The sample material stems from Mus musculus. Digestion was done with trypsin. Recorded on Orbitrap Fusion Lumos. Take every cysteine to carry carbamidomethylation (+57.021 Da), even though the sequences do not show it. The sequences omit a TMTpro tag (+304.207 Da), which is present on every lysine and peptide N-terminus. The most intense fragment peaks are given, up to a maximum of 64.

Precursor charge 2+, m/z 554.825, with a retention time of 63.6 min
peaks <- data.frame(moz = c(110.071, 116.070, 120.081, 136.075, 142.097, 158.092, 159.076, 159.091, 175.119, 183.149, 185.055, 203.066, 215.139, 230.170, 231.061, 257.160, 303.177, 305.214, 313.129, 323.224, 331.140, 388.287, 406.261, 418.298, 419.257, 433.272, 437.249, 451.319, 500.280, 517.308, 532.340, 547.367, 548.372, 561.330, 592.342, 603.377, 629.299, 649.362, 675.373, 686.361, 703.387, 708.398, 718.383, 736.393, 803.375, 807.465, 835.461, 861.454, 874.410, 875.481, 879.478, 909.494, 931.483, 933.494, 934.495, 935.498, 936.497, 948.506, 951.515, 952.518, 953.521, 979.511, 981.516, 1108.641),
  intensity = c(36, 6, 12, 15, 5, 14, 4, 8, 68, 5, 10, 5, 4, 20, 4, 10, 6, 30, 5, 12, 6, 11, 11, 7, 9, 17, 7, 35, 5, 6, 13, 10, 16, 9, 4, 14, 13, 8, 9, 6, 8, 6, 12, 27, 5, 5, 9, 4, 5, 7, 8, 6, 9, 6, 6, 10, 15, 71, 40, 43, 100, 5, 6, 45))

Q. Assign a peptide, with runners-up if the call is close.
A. TWGSVVR (99%)

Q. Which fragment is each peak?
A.
ion	m/z
y1	175.12
precursor	1108.64
tag ion	305.21
b4	736.39
y1-NH3	158.09
b4-H2O	718.38
b1	406.26
y2-NH3	257.16
b5	835.46
imm(W)	159.09
b3	649.36
y6	703.39
y6-NH3	686.36
y5	517.31
a4	708.40
int(WGS)	331.14
int(WGS-H2O)	313.13
y5-NH3	500.28
a5	807.47
b2	592.34

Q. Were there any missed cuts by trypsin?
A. Zero missed sites.

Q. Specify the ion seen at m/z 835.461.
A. At m/z 835.461: b5, corresponding to the first 5 residues (TWGSV), charge 1+.